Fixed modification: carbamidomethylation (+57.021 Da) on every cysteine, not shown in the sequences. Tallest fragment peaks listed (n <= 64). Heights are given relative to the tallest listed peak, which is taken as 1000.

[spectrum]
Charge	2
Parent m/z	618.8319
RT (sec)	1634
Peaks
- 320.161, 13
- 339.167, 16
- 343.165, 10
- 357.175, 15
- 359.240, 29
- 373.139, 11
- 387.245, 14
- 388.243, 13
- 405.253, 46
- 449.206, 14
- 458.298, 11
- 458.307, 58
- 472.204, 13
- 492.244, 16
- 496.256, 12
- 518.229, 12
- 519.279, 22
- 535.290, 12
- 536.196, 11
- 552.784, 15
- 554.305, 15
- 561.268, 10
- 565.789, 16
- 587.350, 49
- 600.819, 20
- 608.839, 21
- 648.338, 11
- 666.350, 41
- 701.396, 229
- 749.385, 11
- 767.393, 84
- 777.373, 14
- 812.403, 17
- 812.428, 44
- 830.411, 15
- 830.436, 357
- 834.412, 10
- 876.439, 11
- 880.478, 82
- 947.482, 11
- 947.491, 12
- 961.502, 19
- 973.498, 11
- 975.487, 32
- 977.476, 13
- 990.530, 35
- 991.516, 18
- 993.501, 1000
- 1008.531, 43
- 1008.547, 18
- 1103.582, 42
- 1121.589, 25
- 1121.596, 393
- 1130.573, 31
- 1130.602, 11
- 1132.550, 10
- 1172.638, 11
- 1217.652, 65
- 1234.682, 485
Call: EVQLTFKDEK
Estimated probability: 90%
Runners-up: -
Modifications: none; Calculated monoisotopic mass: 1235.6398 Da; Precursor error: +7.7 ppm; Matched intensity: 11%; Bonds covered: 7 of 9; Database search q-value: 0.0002; Protein's organism: Chryseobacterium nematophagum; Precursor neutral mass: 1235.649 Da
Annotated peaks: 767.39 is y6, 880.48 is y7, 1008.53 is y8, 666.35 is y5, 990.53 is y8-H2O, 519.28 is y4, 961.50 is b8, 991.52 is y8-NH3, 339.17 is b3-H2O, 357.18 is b3, 554.31 is y9^2+, 496.26 is y8-NH3^2+, 648.34 is y5-H2O, 749.39 is y6-H2O

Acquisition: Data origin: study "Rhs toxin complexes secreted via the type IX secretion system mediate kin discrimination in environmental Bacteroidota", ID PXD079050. Sample source (organism): Chryseobacterium nematophagum. Digested with trypsin. Acquisition instrument: timsTOF HT.